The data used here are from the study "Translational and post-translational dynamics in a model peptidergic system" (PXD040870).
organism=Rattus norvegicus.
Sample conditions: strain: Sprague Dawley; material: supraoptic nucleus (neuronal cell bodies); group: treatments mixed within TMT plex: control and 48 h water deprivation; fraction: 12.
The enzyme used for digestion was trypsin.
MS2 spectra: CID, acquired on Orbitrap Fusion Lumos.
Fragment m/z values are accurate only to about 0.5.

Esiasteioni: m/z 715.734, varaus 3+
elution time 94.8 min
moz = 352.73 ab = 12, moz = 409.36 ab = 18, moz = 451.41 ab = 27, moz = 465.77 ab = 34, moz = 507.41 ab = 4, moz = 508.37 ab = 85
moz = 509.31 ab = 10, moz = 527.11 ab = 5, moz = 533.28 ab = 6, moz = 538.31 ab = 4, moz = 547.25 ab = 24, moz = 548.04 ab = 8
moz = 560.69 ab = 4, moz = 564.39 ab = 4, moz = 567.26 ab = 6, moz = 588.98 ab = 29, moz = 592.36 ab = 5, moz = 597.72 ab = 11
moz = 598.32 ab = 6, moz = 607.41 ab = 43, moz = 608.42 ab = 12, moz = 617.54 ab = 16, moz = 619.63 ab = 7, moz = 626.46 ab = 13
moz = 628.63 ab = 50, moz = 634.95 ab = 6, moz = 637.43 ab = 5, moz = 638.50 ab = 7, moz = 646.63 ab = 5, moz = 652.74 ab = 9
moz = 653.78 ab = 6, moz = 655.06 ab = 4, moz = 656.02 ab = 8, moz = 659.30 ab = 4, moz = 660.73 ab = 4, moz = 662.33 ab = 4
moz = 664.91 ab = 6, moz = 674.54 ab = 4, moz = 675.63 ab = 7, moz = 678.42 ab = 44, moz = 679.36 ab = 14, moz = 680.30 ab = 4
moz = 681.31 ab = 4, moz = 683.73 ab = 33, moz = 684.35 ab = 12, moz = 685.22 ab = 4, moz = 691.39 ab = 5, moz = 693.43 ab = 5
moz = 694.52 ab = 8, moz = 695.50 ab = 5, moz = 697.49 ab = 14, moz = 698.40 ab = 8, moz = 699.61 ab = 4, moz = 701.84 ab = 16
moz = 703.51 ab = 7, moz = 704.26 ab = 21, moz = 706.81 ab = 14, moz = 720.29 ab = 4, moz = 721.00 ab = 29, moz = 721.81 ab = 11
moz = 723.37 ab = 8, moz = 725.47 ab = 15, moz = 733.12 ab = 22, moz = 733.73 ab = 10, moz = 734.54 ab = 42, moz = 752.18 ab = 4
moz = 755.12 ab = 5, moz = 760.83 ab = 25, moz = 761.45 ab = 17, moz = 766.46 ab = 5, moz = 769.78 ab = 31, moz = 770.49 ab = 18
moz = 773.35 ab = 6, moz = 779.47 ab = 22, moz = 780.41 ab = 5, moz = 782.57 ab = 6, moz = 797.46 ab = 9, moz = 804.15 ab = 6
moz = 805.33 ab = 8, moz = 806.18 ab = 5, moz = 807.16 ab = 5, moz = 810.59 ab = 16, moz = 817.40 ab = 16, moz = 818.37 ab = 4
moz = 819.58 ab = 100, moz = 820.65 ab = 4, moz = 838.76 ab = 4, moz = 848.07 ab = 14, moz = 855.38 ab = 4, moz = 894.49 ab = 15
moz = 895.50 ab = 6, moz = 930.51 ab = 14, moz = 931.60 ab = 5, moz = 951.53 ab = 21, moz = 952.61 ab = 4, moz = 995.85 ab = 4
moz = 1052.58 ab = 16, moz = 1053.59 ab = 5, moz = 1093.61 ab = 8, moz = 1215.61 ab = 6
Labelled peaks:
mz,ion
451.41,y1 +K(tmtpro)
508.37,y2 +G
607.41,y3 +V
678.42,y4 +A
779.47,y5 +T
894.49,y6 +N(deam)
951.53,y7 +G
1052.58,y8 +T
1215.61,y9 +Y
664.91,y10++ +L
567.26,b2 +(tmtpro)-FD
704.26,b3 +H
352.73,b3++
817.40,b4 +I
409.36,b4++
930.51,b5 +L
465.77,b5++
1093.61,b6 +Y
547.25,b6++
597.72,b7++ +T
626.46,b8++ +G
683.73,b9++ +N(deam)
734.54,b10++ +T
769.78,b11++ +A
819.58,b12++ +V
848.07,b13++ +G
656.02,y10-H2O++
588.98,b7-H2O++
617.54,b8-H2O++
725.47,b10-H2O++
760.83,b11-H2O++
810.59,b12-H2O++
509.31,y2 13C
679.36,y4 13C
780.41,y5 13C
818.37,b4 13C
895.50,y6 13C
931.60,b5 13C
952.61,y7 13C
1053.59,y8 13C
Ranking:
1) (tmtpro)-FDHILYTGN(deam)TAVGK(tmtpro) - 98%
Modified residues: a TMTpro tag on the N-terminus, deamidation on N9 and a TMTpro tag on K14 | Protein: Aldehyde dehydrogenase family 3 member A2 (Aldh3a2, P30839) | Measured neutral mass: 2144.180 Da